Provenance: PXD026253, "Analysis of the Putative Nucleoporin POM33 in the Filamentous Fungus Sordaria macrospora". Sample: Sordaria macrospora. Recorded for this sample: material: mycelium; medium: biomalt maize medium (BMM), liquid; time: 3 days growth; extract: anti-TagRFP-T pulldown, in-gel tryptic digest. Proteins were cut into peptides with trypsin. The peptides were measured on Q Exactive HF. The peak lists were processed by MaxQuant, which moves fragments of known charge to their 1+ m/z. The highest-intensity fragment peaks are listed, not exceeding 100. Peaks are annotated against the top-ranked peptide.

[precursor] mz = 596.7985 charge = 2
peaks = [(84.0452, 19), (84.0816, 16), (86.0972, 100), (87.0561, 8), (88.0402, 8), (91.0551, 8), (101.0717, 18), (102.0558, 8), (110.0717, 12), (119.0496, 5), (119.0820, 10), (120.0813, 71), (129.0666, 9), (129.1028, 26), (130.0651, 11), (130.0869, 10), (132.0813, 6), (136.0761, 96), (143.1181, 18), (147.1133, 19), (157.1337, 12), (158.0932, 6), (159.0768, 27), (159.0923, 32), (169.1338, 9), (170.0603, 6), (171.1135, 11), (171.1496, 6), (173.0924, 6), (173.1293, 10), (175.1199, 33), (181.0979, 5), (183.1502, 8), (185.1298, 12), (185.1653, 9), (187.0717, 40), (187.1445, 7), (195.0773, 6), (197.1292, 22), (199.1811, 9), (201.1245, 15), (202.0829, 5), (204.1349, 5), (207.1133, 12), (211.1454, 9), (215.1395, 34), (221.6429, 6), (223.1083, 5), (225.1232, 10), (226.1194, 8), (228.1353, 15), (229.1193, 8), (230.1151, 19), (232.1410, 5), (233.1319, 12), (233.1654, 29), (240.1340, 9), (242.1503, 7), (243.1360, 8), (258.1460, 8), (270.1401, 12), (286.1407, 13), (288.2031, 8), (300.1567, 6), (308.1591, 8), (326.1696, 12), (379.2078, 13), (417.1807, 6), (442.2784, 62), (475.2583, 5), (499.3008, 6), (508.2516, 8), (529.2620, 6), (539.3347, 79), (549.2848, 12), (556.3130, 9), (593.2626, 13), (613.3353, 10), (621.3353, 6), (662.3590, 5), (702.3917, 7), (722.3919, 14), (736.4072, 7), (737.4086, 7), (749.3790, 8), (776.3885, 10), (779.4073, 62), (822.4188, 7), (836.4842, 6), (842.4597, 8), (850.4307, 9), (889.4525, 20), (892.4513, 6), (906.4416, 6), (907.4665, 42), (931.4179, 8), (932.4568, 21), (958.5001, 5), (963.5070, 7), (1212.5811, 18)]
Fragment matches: 175.1199 -> y1 +R, 379.2078 -> y3 +GF, 508.2516 -> y4 +E, 621.3353 -> y5 +L, 722.3919 -> y6 +T, 779.4073 -> y7 +G, 907.4665 -> y8 +Q, 187.0717 -> b2 +DA, 286.1407 -> b3 +V, 158.0932 -> y1-17, 889.4525 -> y8-18, 88.0402 -> a1, 159.0768 -> a2, 258.1460 -> a3, 300.1567 -> internal LEG, 84.0452 -> immonium E-18, 86.0972 -> immonium L/I, 101.0717 -> immonium Q, 102.0558 -> immonium E, 120.0813 -> immonium F
Candidate peptides:
#1 DAVQGTLEGFR, confident, 99%
Mods: none; Calculated monoisotopic mass: 1191.5884 Da; Bond coverage: 8 of 10; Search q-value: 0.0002; Source protein: enoyl-[acyl-carrier-protein] reductase (SMACR_01336, A0A8S8ZWC3); Residues whose order the peaks leave open: D1-A2, G9-F10